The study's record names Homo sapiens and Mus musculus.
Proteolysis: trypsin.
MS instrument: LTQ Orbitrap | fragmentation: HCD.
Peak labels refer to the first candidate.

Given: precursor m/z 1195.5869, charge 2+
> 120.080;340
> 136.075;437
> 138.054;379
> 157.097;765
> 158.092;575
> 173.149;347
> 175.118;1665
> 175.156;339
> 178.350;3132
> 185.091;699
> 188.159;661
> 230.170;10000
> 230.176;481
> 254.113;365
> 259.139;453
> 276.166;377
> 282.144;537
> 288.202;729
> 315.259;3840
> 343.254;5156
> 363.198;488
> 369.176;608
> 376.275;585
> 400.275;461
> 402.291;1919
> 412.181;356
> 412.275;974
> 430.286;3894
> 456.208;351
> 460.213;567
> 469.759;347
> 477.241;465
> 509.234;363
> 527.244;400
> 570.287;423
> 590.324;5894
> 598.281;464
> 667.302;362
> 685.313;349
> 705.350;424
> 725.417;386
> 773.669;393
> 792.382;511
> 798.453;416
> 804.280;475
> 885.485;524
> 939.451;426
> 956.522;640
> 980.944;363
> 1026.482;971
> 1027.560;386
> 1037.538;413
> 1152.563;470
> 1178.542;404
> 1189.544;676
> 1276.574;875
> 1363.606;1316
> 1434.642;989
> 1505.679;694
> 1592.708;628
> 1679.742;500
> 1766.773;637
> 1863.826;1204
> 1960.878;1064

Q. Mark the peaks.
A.
y_1 175.118
y_2 276.166
y_3 363.198
y_4 477.241
y_5 590.324
y_6 705.350
y_7 792.382
y_8 939.451
y_9 1026.482
y_10 1189.544
y_11 1276.574
y_12 1363.606
y_13 1434.642
y_14 1505.679
y_15 1592.708
y_16 1679.742
y_17 1766.773
y_18 1863.826
y_19 1960.878
y_19++ 980.944
b_1 343.254
b_2 430.286
b_6 798.453
b_7 885.485
b_8 956.522
b_9 1027.560
y_1-NH3 158.092
y_2-NH3 259.139
y_4-NH3 460.213
b_2-H2O 412.275
a_1 315.259
a_2 402.291
SP-CO internal 157.097
SP internal 185.091
SPP internal 282.144
SPPS internal 369.176
PPSSS internal 456.208
PPSSSA internal 527.244
immonium F 120.080
immonium Y 136.075
tag ion 230.170

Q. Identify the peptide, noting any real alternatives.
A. [TMT6plex]-LSPPSSSAASSYSFSDLNSTR (confidence 0.99)

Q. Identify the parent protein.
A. Emerin (EMD, P50402, Homo sapiens), residues 48 to 68.

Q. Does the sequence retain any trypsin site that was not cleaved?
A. No site was missed.